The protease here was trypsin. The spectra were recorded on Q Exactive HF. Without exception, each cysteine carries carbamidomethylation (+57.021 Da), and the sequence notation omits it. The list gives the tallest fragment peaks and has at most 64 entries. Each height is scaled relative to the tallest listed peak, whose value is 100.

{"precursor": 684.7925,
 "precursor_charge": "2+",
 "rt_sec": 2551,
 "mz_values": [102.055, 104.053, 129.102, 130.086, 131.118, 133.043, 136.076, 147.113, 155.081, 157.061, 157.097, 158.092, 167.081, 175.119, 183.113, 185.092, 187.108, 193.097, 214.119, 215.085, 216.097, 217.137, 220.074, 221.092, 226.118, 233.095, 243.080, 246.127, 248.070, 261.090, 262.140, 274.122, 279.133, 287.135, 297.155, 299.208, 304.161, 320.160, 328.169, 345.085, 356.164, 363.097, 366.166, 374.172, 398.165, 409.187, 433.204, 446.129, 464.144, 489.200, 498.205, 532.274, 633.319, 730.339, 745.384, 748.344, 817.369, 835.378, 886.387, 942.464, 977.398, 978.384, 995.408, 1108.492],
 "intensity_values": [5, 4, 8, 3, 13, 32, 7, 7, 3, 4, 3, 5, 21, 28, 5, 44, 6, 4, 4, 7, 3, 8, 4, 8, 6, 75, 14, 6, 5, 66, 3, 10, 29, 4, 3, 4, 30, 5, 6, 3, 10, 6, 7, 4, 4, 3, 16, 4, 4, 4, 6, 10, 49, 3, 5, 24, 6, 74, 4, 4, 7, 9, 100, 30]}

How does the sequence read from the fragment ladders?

The precursor has m/z 684.7925 and charge 2+, which gives a neutral mass of 1367.570 Da.

Starting from water plus a proton (19.018), the y series reads from the C-terminus:
y1 175.119: +156.101 = R
y2 304.161: +129.042 = E
y3 433.204: +129.043 = E
y4 532.274: +99.070 = V
y5 633.319: +101.045 = T
y6 748.344: +115.025 = D
y7 835.378: +87.034 = S
y8 995.408: +160.030 = C(+57.02)
y9 1108.492: +113.084 = L/I
Last y ion to whole peptide (MH+): 260.09 = a gap, perhaps E + M

b series | from N-terminus | start H+ (1.007):
b2 261.090: +260.083 = a gap, perhaps E + M
b3 374.172: +113.082 = L/I

Sequence with mass gaps: [gap 260.083]LCSDTVEER. L stands for leucine or isoleucine, which have the same mass.

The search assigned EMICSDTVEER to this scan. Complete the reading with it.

The gap of 260.083 is EM, calculated 260.083.
The peptide's calculated mass is 1367.570 Da.

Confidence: 99%
Annotated peaks: 102.055 -> a1 | 104.053 -> Imm-M | 133.043 -> Imm-C(cam) | 158.092 -> y1-NH3 | 175.119 -> y1 | 220.074 -> int. CS-CO | 233.095 -> a2 | 243.080 -> b2-H2O | 246.127 -> int. IC-CO | 248.070 -> int. CS | 261.090 -> b2 | 274.122 -> int. IC | 287.135 -> y2-NH3 | 304.161 -> y2 | 345.085 -> int. CSD-H2O | 356.164 -> b3-H2O | 363.097 -> int. CSD | 366.166 -> y6-NH3^2 | 374.172 -> b3 | 409.187 -> y7-H2O^2 | 433.204 -> y3 | 464.144 -> int. CSDT | 489.200 -> y8-H2O^2 | 498.205 -> y8^2 | 532.274 -> y4 | 633.319 -> y5 | 730.339 -> y6-H2O | 748.344 -> y6 | 817.369 -> y7-H2O | 835.378 -> y7 | 977.398 -> y8-H2O | 978.384 -> y8-NH3 | 995.408 -> y8 | 1108.492 -> y9